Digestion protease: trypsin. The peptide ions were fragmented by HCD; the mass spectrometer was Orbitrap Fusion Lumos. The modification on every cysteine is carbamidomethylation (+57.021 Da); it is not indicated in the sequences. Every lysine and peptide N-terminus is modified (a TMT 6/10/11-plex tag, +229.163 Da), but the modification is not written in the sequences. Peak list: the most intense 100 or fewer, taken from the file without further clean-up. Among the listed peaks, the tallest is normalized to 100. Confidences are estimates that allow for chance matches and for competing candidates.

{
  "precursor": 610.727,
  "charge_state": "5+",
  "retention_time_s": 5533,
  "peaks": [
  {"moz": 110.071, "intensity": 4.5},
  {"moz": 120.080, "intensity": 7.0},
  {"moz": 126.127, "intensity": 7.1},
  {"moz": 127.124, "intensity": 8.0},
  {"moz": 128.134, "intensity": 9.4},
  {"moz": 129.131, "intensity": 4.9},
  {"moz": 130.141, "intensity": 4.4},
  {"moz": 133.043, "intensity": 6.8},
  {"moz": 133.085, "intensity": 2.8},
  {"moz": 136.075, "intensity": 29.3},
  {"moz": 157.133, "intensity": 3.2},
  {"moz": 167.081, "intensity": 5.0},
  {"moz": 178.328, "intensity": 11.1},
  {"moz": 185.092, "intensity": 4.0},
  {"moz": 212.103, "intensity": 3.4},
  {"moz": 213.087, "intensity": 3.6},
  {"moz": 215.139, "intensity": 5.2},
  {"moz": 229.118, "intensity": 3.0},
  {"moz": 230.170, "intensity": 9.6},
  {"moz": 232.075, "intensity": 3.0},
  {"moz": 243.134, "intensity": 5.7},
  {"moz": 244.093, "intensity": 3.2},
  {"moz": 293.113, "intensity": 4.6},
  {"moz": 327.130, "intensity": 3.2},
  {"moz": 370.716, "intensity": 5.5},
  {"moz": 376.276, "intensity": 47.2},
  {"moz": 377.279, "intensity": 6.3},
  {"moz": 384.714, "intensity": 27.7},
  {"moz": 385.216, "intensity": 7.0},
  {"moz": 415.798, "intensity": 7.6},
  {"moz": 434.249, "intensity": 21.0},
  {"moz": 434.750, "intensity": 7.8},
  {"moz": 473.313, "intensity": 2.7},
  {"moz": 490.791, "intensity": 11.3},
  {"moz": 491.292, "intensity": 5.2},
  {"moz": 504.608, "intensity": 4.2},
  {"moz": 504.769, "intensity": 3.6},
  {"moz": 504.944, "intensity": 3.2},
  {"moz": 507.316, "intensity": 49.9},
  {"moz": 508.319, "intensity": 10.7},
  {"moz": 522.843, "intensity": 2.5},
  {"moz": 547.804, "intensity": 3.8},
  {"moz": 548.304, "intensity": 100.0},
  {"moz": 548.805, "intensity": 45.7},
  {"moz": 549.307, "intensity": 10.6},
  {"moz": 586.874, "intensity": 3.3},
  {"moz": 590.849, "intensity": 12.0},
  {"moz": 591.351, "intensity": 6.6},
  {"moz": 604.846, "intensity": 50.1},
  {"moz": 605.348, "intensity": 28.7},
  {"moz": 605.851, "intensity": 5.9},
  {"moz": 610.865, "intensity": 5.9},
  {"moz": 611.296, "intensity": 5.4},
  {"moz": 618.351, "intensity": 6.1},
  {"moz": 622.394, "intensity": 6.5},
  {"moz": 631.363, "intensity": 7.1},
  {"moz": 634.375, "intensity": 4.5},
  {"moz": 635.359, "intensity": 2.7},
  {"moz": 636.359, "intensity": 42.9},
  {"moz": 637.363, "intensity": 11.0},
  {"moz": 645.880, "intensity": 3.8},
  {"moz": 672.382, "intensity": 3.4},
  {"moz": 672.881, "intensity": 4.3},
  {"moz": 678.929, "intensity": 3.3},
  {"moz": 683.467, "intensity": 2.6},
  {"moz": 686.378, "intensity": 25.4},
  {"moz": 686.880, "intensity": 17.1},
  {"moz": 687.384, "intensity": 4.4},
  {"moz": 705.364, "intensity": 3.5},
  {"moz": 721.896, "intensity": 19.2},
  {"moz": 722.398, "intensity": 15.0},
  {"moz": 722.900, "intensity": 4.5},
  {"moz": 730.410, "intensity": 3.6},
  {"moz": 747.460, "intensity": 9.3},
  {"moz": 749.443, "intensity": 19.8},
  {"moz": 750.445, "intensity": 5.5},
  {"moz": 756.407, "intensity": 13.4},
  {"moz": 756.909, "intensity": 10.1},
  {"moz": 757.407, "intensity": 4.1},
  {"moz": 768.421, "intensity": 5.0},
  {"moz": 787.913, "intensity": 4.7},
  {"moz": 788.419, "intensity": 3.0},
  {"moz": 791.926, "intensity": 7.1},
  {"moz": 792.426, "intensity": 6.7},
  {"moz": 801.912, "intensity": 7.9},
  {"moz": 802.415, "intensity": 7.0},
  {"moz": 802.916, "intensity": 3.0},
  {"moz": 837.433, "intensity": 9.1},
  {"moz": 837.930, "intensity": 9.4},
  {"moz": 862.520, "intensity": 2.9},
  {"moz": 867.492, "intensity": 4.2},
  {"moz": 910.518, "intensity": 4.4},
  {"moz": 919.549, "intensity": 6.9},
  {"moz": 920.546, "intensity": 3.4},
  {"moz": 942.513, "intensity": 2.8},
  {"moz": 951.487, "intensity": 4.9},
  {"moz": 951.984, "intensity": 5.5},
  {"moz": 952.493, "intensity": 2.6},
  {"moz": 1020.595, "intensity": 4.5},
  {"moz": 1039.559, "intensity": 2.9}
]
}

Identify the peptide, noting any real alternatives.
1. AATTGHVIDIYACALDQTGLLEMK 99%

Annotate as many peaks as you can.
376.276 y1 +K; 507.316 y2 +M; 636.359 y3 +E; 749.443 y4 +L; 862.520 y5 +L; 919.549 y6 +G; 1020.595 y7 +T; 631.363 b5; 768.421 b6 +H; 384.714 b6++; 867.492 b7 +V; 434.249 b7++; 490.791 b8++ +I; 548.304 b9++ +D; 604.846 b10++ +I; 686.378 b11++ +Y; 721.896 b12++ +A; 801.912 b13++ +C; 837.433 b14++ +A; 951.487 b16++ +LD; 618.351 y3-H2O; 215.139 int. LE-CO; 229.118 int. ID; 232.075 int. AC; 243.134 int. LE; 244.093 int. DQ; 110.071 Imm-H; 133.043 Imm-C(cam); 136.075 Imm-Y; 230.170 tag ion; 126.127 reporter ion; 127.124 reporter ion; 128.134 reporter ion; 129.131 reporter ion; 130.141 reporter ion; 377.279 y1 M+1; 385.216 b6++ M+1; 434.750 b7++ M+1; 491.292 b8++ M+1; 508.319 y2 M+1; 548.805 b9++ M+1; 549.307 b9++ M+2; 605.348 b10++ M+1; 605.851 b10++ M+2; 637.363 y3 M+1; 686.880 b11++ M+1; 687.384 b11++ M+2; 722.398 b12++ M+1; 722.900 b12++ M+2; 750.445 y4 M+1; 802.415 b13++ M+1; 802.916 b13++ M+2; 837.930 b14++ M+1; 920.546 y6 M+1; 951.984 b16++ M+1; 952.493 b16++ M+2

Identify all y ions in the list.
y1, y2, y3, y4, y5, y6 and y7.

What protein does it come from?
Protein transport protein Sec23A (SEC23A, Q15436), residues 338 to 361.